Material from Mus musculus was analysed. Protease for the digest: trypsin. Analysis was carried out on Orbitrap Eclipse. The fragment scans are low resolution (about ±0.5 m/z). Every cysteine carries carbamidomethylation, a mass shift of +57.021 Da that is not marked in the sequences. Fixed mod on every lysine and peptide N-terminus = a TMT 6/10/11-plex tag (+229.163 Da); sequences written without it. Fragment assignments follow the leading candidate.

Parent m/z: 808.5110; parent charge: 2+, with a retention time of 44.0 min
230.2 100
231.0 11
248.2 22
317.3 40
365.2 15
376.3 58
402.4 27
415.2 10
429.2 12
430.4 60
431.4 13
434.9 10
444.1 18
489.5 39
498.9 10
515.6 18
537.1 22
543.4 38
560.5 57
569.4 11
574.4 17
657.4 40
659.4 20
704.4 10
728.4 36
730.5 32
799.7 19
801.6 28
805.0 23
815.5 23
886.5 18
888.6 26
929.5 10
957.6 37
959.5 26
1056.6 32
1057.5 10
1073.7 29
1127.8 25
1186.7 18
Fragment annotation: 376.3 -> y1 +K, 489.5 -> y2 +L, 560.5 -> y3 +A, 659.4 -> y4 +V, 730.5 -> y5 +A, 801.6 -> y6 +A, 888.6 -> y7 +S, 959.5 -> y8 +A, 1073.7 -> y9 +N, 1186.7 -> y10 +L, 317.3 -> b1 +S, 430.4 -> b2 +I, 543.4 -> b3 +L, 657.4 -> b4 +N, 728.4 -> b5 +A, 815.5 -> b6 +S, 886.5 -> b7 +A, 957.6 -> b8 +A, 1056.6 -> b9 +V, 1127.8 -> b10 +A, 402.4 -> a2, 799.7 -> prec-H2O++, 431.4 -> b2 iso1, 1057.5 -> b9 iso1
Sequence: SILNASAAVALK (almost certain)
Formula: C67[13C]8H132N16[15N]2O20 | Matched intensity: 70% | Cleavages seen: 11 of 11 | Taxon: Mus musculus | Observed mass: 1615.007 Da | Residues whose order the peaks leave open: none